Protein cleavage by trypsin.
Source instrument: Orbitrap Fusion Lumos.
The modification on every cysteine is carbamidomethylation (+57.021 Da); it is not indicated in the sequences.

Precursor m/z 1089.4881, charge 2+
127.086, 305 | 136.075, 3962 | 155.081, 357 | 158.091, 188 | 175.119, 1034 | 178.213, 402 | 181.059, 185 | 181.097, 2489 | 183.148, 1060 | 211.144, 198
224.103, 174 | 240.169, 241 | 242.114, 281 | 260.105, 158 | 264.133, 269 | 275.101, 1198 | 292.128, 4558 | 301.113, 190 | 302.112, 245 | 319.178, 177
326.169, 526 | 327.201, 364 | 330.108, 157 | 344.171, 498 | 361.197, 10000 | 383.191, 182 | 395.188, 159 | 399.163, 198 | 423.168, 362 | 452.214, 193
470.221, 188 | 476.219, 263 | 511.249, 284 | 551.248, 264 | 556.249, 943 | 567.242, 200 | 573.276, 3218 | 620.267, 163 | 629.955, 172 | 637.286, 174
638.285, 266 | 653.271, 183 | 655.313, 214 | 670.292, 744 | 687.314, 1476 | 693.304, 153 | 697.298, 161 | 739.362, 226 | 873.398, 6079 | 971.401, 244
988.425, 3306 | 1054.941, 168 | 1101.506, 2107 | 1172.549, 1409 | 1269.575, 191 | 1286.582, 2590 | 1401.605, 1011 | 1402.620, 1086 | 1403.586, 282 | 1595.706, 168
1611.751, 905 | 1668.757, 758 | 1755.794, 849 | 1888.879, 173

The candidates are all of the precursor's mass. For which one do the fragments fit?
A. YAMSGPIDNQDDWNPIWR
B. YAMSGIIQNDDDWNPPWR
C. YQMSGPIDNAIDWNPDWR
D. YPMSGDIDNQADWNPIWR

Best fit: C

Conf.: 0.99
Peak labels: 127.09 internal GP-CO, 136.08 imm Y, 155.08 internal GP, 158.09 y1-NH3, 175.12 y1, 183.15 internal PI-CO, 211.14 internal PI, 224.10 internal SGP-H2O, 242.11 internal SGP, 260.11 internal QM, 264.13 a2, 275.10 b2-NH3, 292.13 b2, 301.11 internal DNA, 302.11 internal DW, 326.17 internal PID, 344.17 y2-NH3, 361.20 y2, 383.19 internal GPID, 399.16 internal PDW, 423.17 b3, 476.22 y3, 511.25 internal PIDNA, 556.25 y4-NH3, 573.28 y4, 670.29 y5-NH3, 687.31 y5, 873.40 y6, 971.40 y7-NH3, 988.43 y7, 1101.51 y8, 1172.55 y9, 1269.58 y10-NH3, 1286.58 y10, 1401.61 y11, 1402.62 y11+i, 1611.75 y13, 1668.76 y14, 1755.79 y15